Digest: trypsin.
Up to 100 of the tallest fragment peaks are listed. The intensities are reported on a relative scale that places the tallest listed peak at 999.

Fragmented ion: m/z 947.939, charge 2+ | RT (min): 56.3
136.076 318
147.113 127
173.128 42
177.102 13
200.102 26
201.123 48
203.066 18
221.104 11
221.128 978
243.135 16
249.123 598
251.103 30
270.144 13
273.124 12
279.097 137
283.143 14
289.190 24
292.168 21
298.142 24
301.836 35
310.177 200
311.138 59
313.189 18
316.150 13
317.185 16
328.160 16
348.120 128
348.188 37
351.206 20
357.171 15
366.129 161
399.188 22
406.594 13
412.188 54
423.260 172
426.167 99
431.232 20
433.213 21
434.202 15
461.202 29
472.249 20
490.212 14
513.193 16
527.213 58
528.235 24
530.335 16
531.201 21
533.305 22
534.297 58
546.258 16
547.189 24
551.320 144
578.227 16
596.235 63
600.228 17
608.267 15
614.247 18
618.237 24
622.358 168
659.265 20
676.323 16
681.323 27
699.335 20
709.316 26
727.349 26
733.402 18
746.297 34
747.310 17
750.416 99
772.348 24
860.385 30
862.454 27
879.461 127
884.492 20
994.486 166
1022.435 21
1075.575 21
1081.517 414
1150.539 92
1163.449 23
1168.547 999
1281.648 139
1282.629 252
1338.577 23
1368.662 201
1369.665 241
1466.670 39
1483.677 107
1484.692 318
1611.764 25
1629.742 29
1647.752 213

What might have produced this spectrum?
1. TFYDSLSSDEQAQLYK [almost certain]

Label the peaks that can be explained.
y1: 147.113
y2: 310.177
y3: 423.260
y4: 551.320
y5: 622.358
y6: 750.416
y7: 879.461
y8: 994.486
y9: 1081.517
y10: 1168.547
y12: 1368.662
b2: 249.123
b3: 412.188
b4: 527.213
b5: 614.247
y2-18: 292.168
y4-18: 533.305
y4-17: 534.297
y10-18: 1150.539
y12-17^2: 676.323
y13-17: 1466.670
y14-17: 1629.742
b5-18: 596.235
b6-18: 709.316
a2: 221.128
SL-28 internal: 173.128
QA internal: 200.102
SL internal: 201.123
DS internal: 203.066
YD-28 internal: 251.103
YD internal: 279.097
FY-28 internal: 283.143
DSL-18 internal: 298.142
FY internal: 311.138
AQL internal: 313.189
DSL internal: 316.150
QAQ internal: 328.160
YDS-18 internal: 348.120
YDS internal: 366.129
FYD internal: 426.167
Y immonium: 136.076
y12+i: 1369.665